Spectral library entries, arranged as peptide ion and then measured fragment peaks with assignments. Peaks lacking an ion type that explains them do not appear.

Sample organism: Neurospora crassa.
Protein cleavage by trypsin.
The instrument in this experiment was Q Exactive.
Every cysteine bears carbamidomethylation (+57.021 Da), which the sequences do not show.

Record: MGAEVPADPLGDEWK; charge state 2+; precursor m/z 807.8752
101.072	13	internal-GA-CO
102.055	6	imm E
104.054	14	imm M
129.066	25	internal-GA
129.103	18	y1-H2O
130.087	5	y1-NH3
141.103	7	internal-PA-CO
143.118	5	internal-LG-CO
147.113	10	y1
159.092	8	imm W
161.074	2	a2
169.097	4	internal-PA
171.113	8	internal-LG
183.149	7	internal-PL-CO
189.070	46	b2
197.129	2	internal-VP
201.088	23	internal-AE
201.124	8	internal-EV-CO
211.145	8	internal-PL
229.118	12	internal-EV
258.109	44	internal-GAE
260.107	62	b3
268.165	4	internal-VPA
284.125	25	internal-PAD
300.156	15	internal-AEV
316.131	2	internal-EW
333.193	16	y2
357.179	20	internal-GAEV
361.155	20	a4
371.138	6	b4-H2O
381.178	4	internal-PADP
383.194	28	internal-VPAD
389.150	50	b4
444.229	8	y3-H2O
460.224	16	a5
462.238	8	y3
488.224	2	b5
512.236	15	internal-PLGDE
564.270	4	y10^2
577.263	6	y4
634.286	22	y5
698.314	9	internal-PLGDEW
747.362	5	y6
826.406	6	y7-H2O
844.422	100	y7
959.451	10	y8
1030.478	5	y9
1109.532	4	y10-H2O
1127.540	52	y10
1226.598	4	y11
Chance of being right: 99%

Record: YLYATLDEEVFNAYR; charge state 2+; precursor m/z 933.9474
120.081	5	imm F
136.076	100	imm Y
158.093	3	y1-NH3
173.092	4	internal-AT
175.119	15	y1
186.088	2	internal-NA
187.145	9	internal-TL-CO
197.129	4	internal-TL-H2O
201.124	1	internal-LD-CO
207.113	11	internal-YA-CO
215.140	6	internal-TL
229.119	2	internal-LD
235.108	14	internal-YA
245.078	3	internal-DE
249.160	74	a2
259.094	2	internal-EE
262.120	2	internal-FN
277.155	60	b2
312.158	2	internal-TLD-H2O
318.146	18	internal-YAT-H2O
321.156	3	y2-NH3
330.166	3	internal-TLD
336.156	9	internal-YAT
338.184	7	y2
348.195	4	internal-LYA
358.163	2	internal-LDE
374.120	4	internal-DEE
392.191	1	y3-NH3
409.220	8	y3
440.219	12	b3
449.238	3	internal-LYAT
473.189	2	internal-DEEV
506.236	3	y4-NH3
511.255	2	b4
523.262	10	y4
594.290	2	b5-H2O
653.305	2	y5-NH3
670.331	19	y5
769.403	17	y6
898.442	16	y7
1009.476	5	y8-H2O
1010.466	3	y8-NH3
1027.486	26	y8
1125.484	1	y9-NH3
1142.513	36	y9
1255.600	18	y10
1356.648	18	y11
1427.680	12	y12
1590.754	6	y13
Chance of being right: 99%